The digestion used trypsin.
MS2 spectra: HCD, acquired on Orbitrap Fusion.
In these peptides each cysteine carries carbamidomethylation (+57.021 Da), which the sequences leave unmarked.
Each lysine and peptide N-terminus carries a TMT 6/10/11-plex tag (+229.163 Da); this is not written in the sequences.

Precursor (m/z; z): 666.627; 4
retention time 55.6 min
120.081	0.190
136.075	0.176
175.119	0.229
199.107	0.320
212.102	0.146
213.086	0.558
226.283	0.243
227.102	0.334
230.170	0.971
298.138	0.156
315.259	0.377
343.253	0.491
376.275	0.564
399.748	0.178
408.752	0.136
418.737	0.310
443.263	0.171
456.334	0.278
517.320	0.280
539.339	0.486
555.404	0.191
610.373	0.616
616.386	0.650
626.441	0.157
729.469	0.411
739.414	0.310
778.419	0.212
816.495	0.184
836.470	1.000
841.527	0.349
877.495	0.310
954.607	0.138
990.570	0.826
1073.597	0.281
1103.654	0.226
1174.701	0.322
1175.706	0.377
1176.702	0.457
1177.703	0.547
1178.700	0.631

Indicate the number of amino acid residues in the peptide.
Residue count: 21.

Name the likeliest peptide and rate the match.
SLSVLSSSTIIANPDIPEAYK [99%]

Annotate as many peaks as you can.
136.08 immonium Y, 199.11 internal PE-CO, 212.10 internal NP, 213.09 internal PD, 227.10 internal PE, 230.17 cleaved tag, 298.14 internal PEA, 376.28 y1, 418.74 y5++, 517.32 b3, 539.34 y2, 610.37 y3, 616.39 b4, 729.47 b5, 739.41 y4, 778.42 y12-NH3++, 816.50 b6, 836.47 y5, 990.57 b8, 1073.60 b9-H2O

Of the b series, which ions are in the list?
b3, b4, b5, b6 and b8.

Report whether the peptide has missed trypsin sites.
Zero missed sites.

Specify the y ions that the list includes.
y1, y2, y3, y4 and y5.